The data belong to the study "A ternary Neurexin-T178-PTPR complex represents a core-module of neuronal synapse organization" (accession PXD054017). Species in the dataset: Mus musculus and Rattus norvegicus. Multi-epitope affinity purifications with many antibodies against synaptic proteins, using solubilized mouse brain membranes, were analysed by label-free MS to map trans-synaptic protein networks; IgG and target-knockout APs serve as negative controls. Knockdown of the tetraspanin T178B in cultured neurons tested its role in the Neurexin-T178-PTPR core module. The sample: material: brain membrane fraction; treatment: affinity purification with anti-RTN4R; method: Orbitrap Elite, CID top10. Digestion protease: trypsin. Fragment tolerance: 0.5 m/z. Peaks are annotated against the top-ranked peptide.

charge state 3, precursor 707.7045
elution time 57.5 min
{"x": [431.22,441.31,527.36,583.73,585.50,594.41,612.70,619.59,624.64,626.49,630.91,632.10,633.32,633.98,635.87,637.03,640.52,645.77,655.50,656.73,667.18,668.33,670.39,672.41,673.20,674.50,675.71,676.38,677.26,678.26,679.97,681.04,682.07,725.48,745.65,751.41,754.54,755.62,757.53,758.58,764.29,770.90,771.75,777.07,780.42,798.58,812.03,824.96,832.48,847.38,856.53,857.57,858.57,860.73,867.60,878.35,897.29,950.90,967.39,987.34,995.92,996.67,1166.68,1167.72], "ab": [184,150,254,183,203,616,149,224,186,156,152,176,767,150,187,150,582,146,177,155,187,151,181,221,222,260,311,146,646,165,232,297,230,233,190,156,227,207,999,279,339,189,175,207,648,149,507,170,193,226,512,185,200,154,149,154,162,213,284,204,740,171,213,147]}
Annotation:
m/z 594.41: y5
m/z 757.53: y6 +Y
m/z 856.53: y7 +V
m/z 635.87: y11(2+)
m/z 441.31: b4
m/z 640.52: b6 +AQ
m/z 754.54: b7 +N
m/z 1166.68: b11
m/z 633.32: b12(2+) +V
m/z 764.29: b14(2+) +VY
m/z 967.39: b17(2+) +YNK
m/z 995.92: b18(2+) +G
m/z 624.64: b12-18(2+)
m/z 758.58: y6 13C
m/z 857.57: y7 13C
m/z 1167.72: b11 13C
Best candidate: AQIQAQNPSIDVVYYNKGL
Posterior probability: 0.99
Alternative assignments: nothing close
Precursor mass error: +0.7 ppm | Explained intensity: 38% | Bonds covered: 10 of 18 | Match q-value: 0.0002 | Observed mass: 2120.092 Da | Order not fixed by the main ion series: A1-Q4, A5-Q6, S9-D11, Y15-K17